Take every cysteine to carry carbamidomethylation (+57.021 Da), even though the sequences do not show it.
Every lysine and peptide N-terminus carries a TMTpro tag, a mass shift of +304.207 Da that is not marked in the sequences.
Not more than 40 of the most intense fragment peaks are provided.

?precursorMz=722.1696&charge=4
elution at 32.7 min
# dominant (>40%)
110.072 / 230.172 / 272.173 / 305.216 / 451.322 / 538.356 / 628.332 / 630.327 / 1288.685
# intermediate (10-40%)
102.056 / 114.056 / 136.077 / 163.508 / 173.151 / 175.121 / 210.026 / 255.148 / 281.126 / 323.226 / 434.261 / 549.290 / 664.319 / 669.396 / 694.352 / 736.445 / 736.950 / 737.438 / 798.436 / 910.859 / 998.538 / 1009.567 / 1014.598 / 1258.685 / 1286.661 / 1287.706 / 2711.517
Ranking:
  EDDKVKPYTVEMSK (confidence 0.99)
Modifications: only the fixed ones
Molecular formula: C104[13C]28H217N21[15N]8O38S
Monoisotopic mass: 2884.6362 Da
Explained intensity: 31%
Observed mass: 2884.649 Da
Fragment matches:
* 451.322 = y1
* 538.356 = y2
* 669.396 = y3
* 798.436 = y4
* 998.538 = y6
* 1258.685 = y8
* 434.261 = b1
* 549.290 = b2
* 664.319 = b3
* 102.056 = immonium E
* 136.077 = immonium Y
* 305.216 = intact tag

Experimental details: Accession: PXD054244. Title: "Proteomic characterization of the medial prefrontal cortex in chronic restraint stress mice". Origin (species): Mus musculus. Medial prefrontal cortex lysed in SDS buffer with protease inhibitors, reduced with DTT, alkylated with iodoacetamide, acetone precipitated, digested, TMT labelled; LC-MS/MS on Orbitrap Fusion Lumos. Proteins were cut into peptides with trypsin. Measurements were performed with Orbitrap Fusion Lumos as the instrument.